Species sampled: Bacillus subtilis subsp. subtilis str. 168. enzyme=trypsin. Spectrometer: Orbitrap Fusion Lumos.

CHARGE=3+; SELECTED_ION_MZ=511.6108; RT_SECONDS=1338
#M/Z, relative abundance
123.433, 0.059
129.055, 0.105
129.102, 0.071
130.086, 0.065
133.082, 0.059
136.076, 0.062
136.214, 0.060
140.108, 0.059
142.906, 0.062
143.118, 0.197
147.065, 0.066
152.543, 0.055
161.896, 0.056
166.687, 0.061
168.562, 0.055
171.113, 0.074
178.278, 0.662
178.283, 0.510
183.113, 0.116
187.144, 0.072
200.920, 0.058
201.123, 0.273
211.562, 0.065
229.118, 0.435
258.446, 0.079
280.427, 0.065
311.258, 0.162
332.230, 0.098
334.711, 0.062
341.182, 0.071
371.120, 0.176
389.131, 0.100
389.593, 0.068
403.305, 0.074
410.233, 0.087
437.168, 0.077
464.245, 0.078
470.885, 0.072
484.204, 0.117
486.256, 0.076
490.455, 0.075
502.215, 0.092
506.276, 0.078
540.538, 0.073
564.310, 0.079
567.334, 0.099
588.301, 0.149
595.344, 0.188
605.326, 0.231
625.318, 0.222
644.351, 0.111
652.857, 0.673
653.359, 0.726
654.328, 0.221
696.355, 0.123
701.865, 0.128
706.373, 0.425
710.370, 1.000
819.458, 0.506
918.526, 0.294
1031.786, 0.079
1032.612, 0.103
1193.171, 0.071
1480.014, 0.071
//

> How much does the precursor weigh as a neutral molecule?
M = (m/z − 1.00728) × 3 = 1531.811 Da.

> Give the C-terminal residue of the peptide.
That is lysine (K).

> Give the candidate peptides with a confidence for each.
LDDGTIVLTGSEGKK
Estimated confidence: firm

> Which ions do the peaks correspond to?
129.102 [y1-H2O+], 130.086 [y1-NH3+], 201.123 [a2+], 229.118 [b2+], 332.230 [y3+], 389.131 [internal DDGT], 410.233 [y8++], 484.204 [b5-H2O+], 502.215 [b5+], 588.301 [y6-NH3+], 595.344 [y12++], 605.326 [y6+], 652.857 [y13++], 653.359 [y13++ isotope], 696.355 [b7-H2O+], 706.373 [y7+], 710.370 [y14++], 819.458 [y8+], 918.526 [y9+]